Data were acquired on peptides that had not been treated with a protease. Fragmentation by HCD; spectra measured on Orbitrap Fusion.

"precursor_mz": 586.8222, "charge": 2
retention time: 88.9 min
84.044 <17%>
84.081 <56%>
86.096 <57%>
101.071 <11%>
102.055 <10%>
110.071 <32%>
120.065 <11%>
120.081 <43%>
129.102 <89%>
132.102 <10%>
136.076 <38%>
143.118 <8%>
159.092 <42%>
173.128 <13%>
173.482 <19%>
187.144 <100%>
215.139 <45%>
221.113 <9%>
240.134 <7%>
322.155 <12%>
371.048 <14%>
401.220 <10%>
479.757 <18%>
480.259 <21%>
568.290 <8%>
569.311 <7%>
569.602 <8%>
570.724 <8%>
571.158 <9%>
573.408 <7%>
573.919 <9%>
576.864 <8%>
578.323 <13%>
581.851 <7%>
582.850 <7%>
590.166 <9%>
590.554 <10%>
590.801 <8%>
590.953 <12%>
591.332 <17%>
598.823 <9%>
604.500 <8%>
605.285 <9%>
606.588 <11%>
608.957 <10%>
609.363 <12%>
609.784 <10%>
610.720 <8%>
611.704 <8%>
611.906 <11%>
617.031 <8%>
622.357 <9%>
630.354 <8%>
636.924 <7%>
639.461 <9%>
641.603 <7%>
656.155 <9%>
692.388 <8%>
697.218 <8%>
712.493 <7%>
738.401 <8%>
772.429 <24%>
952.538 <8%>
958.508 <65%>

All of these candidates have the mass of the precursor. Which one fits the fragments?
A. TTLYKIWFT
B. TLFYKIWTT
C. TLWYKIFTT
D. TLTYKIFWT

Candidate C: TLWYKIFTT. Series b and y, matched ions: 1 for A, 6 for B, 10 for C and 4 for D.

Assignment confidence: confident, 99%
Annotation: 187.144 is a_2; 958.508 is y_7; 86.096 is imm L/I; 84.081 is imm K-NH3; 215.139 is b_2; 120.081 is imm F; 159.092 is imm W; 136.076 is imm Y; 772.429 is y_6; 480.259 is y_7^2+i; 479.757 is y_7^2; 591.332 is int LWYK; 609.363 is y_5; 120.065 is y_1; 102.055 is y_1-H2O; 401.220 is b_3; 221.113 is y_2; 692.388 is b_5; 952.538 is b_7